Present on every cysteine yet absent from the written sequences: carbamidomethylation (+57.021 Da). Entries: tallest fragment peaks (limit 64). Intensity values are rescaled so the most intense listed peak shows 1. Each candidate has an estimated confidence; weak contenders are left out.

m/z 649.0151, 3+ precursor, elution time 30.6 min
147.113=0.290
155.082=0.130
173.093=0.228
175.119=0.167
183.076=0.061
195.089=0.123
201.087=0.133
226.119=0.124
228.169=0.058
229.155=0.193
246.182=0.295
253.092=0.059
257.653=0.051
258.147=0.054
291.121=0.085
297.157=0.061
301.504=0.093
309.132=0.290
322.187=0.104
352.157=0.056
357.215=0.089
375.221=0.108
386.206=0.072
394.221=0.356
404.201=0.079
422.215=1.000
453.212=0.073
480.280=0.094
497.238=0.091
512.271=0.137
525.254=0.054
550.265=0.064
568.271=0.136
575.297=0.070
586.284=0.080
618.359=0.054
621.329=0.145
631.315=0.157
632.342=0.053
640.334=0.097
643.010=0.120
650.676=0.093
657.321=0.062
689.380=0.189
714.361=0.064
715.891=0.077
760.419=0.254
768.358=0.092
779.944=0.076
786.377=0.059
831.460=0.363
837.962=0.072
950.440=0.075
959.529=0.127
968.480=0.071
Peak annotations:
147.113  y1
173.093  a2
183.076  b2-18
201.087  b2
228.169  y2-18
229.155  y2-17
246.182  y2
258.147  ASV internal
357.215  y3-18
375.221  y3
386.206  AADK internal
480.280  y10^2
497.238  b5-18
568.271  b6-18
586.284  b6
643.010  precursor-18^3
657.321  b7
689.380  y7
715.891  y15^2
760.419  y8
768.358  b8-18
779.944  y16^2
831.460  y9
Sequences that fit:
* EAADKAAESLKAAGASVEVK: 99%
Modifications: none | Explained intensity: 43% | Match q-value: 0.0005 | Protein match: Large ribosomal subunit protein bL12 (rplL, A0ABY6I9Y2) | Residues: 108-127 | Species: Streptomyces peucetius | Neutral mass: 1944.023 Da | Residues whose order the peaks leave open: E1-A2, A3-D4, E8-L10, G14-V17

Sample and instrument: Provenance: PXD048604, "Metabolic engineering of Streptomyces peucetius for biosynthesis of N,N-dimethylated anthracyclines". The sample originates from Streptomyces peucetius subsp. caesius. Proteolytic enzyme: trypsin. Spectra from Q Exactive HF, fragmentation method HCD.